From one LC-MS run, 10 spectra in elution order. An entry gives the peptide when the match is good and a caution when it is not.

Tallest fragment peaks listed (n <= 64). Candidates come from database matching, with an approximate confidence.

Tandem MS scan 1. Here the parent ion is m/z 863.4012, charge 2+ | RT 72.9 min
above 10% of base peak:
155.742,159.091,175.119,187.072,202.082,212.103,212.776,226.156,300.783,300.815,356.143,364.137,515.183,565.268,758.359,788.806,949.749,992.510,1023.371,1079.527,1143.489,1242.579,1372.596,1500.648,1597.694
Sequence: KPEEVDDEVFYSP[+15.9949]R
Confidence: doubtful, 35%
Fragment annotation: 1597.694 y(13), 1500.648 y(12), 226.156 b(2), 1143.489 y(9), 356.143 internal-PEE, 1242.579 y(10), 175.119 y(1)

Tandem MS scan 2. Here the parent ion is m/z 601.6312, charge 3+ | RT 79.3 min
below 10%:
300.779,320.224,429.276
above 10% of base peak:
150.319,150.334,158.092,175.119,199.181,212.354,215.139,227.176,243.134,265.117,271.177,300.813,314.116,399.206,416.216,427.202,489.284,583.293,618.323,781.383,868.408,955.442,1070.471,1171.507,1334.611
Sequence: LLLEYTDSSYEEK[+57.0215]R
Confidence: leaning, 65%
Not ruled out: LLLEYTDSSYEE[+57.0215]KR, doubtful, 10%
Fragment annotation (top candidate): 175.119 y(1), 199.181 a(2), 227.176 b(2), 215.139 internal-LE-CO, 243.134 internal-LE, 1070.471 y(8), 158.092 y(1)-NH3, 265.117 internal-YT, 618.323 y(4), 955.442 y(7), 1171.507 y(9), 1334.611 y(10), 781.383 y(5), 868.408 y(6), 489.284 y(3)

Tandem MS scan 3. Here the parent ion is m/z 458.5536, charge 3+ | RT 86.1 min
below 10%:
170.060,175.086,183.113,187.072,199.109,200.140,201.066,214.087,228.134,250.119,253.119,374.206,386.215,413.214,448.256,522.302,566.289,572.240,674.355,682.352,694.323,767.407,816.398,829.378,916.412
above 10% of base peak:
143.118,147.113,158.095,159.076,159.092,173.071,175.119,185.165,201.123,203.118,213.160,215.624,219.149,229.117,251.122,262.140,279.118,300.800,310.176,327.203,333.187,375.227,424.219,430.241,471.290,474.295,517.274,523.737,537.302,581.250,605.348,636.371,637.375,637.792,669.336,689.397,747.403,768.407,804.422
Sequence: VLDASWYSPGTR with a sodium ion in place of a proton (+21.982 Da); the site is not settled
Confidence: fairly confident, 90%
Fragment annotation: 185.165 a(2), 581.250 y(10)(2+), 430.241 y(4), 175.119 y(1), 637.792 y(11)(2+), 213.160 b(2), 333.187 y(3), 158.095 y(1)-NH3, 517.274 y(5), 159.092 immonium W, 215.624 y(4)(2+), 413.214 y(4)-NH3, 694.323 b(6), 572.240 y(10)-H2O(2+)

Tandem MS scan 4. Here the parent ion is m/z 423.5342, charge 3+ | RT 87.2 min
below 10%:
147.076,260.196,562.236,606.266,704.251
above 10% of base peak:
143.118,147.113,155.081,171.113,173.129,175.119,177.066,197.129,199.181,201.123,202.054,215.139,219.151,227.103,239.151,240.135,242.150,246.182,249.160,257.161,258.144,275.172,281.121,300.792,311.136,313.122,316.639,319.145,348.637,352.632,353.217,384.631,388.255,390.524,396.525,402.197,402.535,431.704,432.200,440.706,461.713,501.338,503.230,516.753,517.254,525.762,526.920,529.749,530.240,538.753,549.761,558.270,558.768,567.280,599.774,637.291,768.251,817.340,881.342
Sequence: AM[+15.9949]GLPEDLIQK with a calcium ion in place of two protons (+37.947 Da) (unlocalised)
Confidence: fairly confident, 90%
Fragment annotation: 147.113 y(1), 258.144 y(2)-NH3, 525.762 y(9)(2+), 257.161 y(2)-H2O, 388.255 y(3), 155.081 b(2)-CH4SO, 881.342 b(8), 275.172 y(2), 431.704 y(7)-H2O(2+), 517.254 y(9)-NH3(2+), 516.753 y(9)-H2O(2+), 501.338 y(4), 817.340 b(8)-CH4SO, 768.251 b(7), 440.706 y(7)(2+), 432.200 y(7)-NH3(2+), 704.251 b(7)-CH4SO

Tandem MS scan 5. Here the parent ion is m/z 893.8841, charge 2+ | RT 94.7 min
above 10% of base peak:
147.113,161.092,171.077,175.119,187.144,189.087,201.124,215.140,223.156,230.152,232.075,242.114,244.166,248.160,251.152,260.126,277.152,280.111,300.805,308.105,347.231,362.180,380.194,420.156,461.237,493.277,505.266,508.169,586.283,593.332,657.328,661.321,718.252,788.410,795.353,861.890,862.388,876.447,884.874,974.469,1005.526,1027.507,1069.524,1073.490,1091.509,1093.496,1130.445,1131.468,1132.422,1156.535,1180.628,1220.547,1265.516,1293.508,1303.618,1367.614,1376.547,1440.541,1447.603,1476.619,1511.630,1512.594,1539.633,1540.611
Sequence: TSAC[+57.0215]FEPSLDYM[+15.9949]VTK with a sodium ion in place of a proton (+21.982 Da) (unlocalised)
Confidence: fairly confident, 90%
Fragment annotation: 248.160 y(2), 1130.445 b(10), 862.388 precursor-CH4SO(2+)+i, 147.113 y(1), 861.890 precursor-CH4SO(2+), 171.077 b(2)-H2O, 718.252 b(6), 189.087 b(2), 242.114 b(3)-H2O, 1303.618 y(11)-CH4SO, 1069.524 y(9), 593.332 y(5)-CH4SO, 657.328 y(5), 1539.633 b(13), 347.231 y(3), 1440.541 b(12), 1293.508 b(11), 1005.526 y(9)-CH4SO, 420.156 b(4), 230.152 y(2)-H2O, 1265.516 a(11), 1220.547 y(10), 1376.547 b(12)-CH4SO, 1367.614 y(11), 884.874 precursor-H2O(2+), 161.092 a(2), 260.126 b(3)

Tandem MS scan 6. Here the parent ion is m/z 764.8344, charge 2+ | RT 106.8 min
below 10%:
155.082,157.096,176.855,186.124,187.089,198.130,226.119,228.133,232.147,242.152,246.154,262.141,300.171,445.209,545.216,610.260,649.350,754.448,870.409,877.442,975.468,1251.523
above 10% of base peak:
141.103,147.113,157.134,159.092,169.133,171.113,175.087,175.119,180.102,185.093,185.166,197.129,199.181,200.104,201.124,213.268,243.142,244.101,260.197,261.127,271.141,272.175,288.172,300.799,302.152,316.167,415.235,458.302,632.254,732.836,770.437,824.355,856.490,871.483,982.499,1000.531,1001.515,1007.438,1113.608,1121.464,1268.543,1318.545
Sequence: LM[+15.9949]FNDFLSSSSDK with a sodium ion in place of a proton (+21.982 Da) (unlocalised)
Confidence: fairly confident, 90%
Fragment annotation: 1268.543 y(11), 147.113 y(1), 732.836 precursor-CH4SO(2+), 197.129 b(2)-CH4SO, 261.127 b(2), 1121.464 y(10), 1007.438 y(9), 870.409 y(8), 1251.523 y(11)-NH3, 610.260 y(6), 262.141 y(2)

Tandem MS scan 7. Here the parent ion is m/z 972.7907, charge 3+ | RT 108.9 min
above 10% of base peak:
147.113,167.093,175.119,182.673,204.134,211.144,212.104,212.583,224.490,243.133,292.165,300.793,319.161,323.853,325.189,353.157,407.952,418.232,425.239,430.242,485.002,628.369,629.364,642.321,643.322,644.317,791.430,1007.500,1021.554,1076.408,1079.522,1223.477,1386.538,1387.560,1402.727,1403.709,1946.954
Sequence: GTH[+57.0215]MENAYDFYKPNLASEYPLVDGK
Confidence: leaning, 65%
Fragment annotation: 1402.727 y(13), 204.134 y(2), 628.369 y(6), 1386.538 b(11), 1076.408 b(9), 319.161 y(3), 1223.477 b(10), 212.104 internal-PN, 353.157 b(3), 418.232 y(4), 1007.500 y(9), 292.165 internal-YK, 425.239 internal-PLVD, 325.189 internal-PNL, 791.430 y(7), 211.144 internal-PL, 147.113 y(1)

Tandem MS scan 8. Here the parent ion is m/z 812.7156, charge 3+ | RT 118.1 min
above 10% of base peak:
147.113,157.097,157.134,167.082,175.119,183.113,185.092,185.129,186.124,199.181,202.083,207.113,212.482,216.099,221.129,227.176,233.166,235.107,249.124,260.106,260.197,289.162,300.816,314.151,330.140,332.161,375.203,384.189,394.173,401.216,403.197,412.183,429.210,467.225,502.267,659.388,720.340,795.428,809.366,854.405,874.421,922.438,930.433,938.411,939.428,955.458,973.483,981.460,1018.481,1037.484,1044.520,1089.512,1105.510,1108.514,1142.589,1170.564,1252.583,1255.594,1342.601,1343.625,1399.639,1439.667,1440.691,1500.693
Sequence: AGSNVMQTFTFYAS[+27.9949]EDKLENR
Confidence: fairly confident, 85%
Fragment annotation: 1037.484 b(10), 1252.583 y(10), 1089.512 y(9), 1018.481 y(8), 1399.639 y(11), 175.119 y(1), 1500.693 y(12), 216.099 b(3), 289.162 y(2), 429.210 b(5), 930.433 y(15)-NH3(2+), 412.183 b(5)-NH3, 401.216 a(5), 659.388 y(5), 330.140 b(4)

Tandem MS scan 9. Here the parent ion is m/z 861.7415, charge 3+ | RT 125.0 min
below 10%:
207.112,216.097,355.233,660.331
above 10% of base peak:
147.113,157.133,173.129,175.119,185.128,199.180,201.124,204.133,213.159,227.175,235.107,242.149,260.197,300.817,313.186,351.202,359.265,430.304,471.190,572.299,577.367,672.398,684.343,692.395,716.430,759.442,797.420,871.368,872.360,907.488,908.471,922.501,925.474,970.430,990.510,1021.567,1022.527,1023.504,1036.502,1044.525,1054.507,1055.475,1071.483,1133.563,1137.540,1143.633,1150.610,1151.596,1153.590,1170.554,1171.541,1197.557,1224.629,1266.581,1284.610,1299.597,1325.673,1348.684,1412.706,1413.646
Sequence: SIVNN[+0.9840]GHSFNVEFDDSQDFAVLK
Confidence: leaning, 65%
Not ruled out: SIVNNGHSFN[+0.9840]VEFDDSQDFAVLK, doubtful, 15%; SIVN[+0.9840]NGHSFNVEFDDSQDFAVLK, doubtful, 15%
Fragment annotation (top candidate): 173.129 a(2), 201.124 b(2), 1137.540 y(10), 1071.483 b(10), 1284.610 y(11), 260.197 y(2), 147.113 y(1), 1299.597 b(12), 1170.554 b(11), 907.488 y(8), 235.107 internal-SF, 430.304 y(4), 692.395 y(6), 1413.646 y(12), 577.367 y(5), 213.159 internal-IV, 359.265 y(3), 216.097 internal-SQ, 207.112 internal-SF-CO

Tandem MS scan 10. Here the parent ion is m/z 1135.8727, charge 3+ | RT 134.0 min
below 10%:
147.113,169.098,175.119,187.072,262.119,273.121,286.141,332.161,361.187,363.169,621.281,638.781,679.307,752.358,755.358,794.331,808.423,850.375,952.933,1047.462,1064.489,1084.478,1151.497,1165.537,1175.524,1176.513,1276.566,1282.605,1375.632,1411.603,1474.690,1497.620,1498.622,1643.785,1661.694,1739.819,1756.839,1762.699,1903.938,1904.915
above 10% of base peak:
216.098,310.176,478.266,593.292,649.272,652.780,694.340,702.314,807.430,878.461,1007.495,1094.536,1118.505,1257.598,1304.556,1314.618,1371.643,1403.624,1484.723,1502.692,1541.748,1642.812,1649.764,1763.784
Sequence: GYSFGHPSS[+27.9949]VAGEVVFNTGLGGYSEALTDPAYK
Confidence: tentative, 45%
Not ruled out: GYSFGHPS[+27.9949]SVAGEVVFNTGLGGYSEALTDPAYK, tentative, 45%
Fragment annotation (top candidate): 478.266 y(4), 1371.643 y(13), 1502.692 b(15), 1304.556 b(13), 1403.624 b(14), 1094.536 y(10), 1541.748 y(15), 1314.618 y(12), 694.340 y(6), 878.461 y(8), 1649.764 b(16), 593.292 y(5), 807.430 y(7), 649.272 b(6), 310.176 y(2), 652.780 b(13)(2+), 1257.598 y(11), 216.098 internal-NT, 1007.495 y(9), 1484.723 y(14), 702.314 b(14)(2+), 262.119 internal-FN, 1756.839 y(17), 1047.462 b(10), 363.169 internal-FNT, 169.098 internal-PA, 187.072 internal-GE, 621.281 a(6), 332.161 internal-PAY, 147.113 y(1), 1375.632 a(14), 952.933 b(19)-NH3(2+), 1739.819 y(17)-NH3, 361.187 internal-VFN, 1474.690 a(15), 273.121 internal-NTG, 286.141 internal-S[+27.9949]VA, 1276.566 a(13)

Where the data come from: Taxon: Rattus norvegicus. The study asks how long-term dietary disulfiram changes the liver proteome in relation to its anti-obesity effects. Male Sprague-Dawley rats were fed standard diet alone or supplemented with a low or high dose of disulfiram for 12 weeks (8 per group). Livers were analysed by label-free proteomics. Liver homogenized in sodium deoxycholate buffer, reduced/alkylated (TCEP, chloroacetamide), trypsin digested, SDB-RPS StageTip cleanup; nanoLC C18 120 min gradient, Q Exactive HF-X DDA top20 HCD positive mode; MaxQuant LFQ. enzyme=trypsin. Peptide fragmentation: HCD.